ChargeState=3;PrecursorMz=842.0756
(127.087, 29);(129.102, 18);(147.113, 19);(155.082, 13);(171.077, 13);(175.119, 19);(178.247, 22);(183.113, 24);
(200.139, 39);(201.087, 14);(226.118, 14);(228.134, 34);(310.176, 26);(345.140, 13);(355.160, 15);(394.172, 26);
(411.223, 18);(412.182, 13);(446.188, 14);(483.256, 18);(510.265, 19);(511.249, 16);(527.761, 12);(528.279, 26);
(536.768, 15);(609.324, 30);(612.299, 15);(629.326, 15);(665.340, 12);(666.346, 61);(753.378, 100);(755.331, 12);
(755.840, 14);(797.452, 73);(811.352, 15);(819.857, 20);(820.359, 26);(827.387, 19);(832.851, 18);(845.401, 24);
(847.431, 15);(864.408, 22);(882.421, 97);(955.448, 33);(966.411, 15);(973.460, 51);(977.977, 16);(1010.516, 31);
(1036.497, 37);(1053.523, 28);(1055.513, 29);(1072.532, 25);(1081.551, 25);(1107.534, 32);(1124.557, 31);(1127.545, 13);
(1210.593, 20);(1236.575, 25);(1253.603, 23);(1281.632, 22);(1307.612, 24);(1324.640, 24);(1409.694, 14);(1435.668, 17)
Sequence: QVGSGVTTDQVQAEAK[+43.0058]ESGPTTYK (90%)
Modifications: carbamylation on K16
Chemical formula: C105H170N30O42
Calculated mass: 2523.2089 Da
Precursor neutral mass: 2523.205 Da
Residues whose order the peaks leave open: Q1-V2, G3-V6, T8-D9, P20-T21
Fragment ions: y1 at 147.113 | y2 at 310.176 | y3 at 411.223 | y5 at 609.324 | y6 at 666.346 | y7 at 753.378 | y8 at 882.421 | y9 at 1053.523 | y10 at 1124.557 | y11 at 1253.603 | y12 at 1324.640 | b2 at 228.134 | b6 at 528.279 | b7 at 629.326 | b9 at 845.401 | b10 at 973.460 | b11 at 1072.532 | y1-H2O at 129.102 | y8-H2O at 864.408 | y9-NH3 at 1036.497 | y10-NH3 at 1107.534 | y11-NH3 at 1236.575 | y12-NH3 at 1307.612 | y13-NH3 at 1435.668 | b4-NH3 at 355.160 | b5-NH3 at 412.182 | b6-H2O at 510.265 | b6-NH3 at 511.249 | b7-NH3 at 612.299 | b9-H2O at 827.387 | b10-H2O at 955.448 | a2 at 200.139 | internal-GP-CO at 127.087 | internal-GP at 155.082 | internal-AE at 201.087 | internal-TDQ at 345.140 | internal-TTDQ at 446.188

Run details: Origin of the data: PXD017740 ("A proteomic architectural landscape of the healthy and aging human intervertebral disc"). The sample comes from Homo sapiens. Conditions of this sample: material: intervertebral disc; extract: 4M guanidine hydrochloride extract, tryptic peptides; fraction: high pH reversed-phase fraction 2. The proteins underwent trypsin digestion. Spectra from Orbitrap Fusion Lumos, fragmentation method HCD.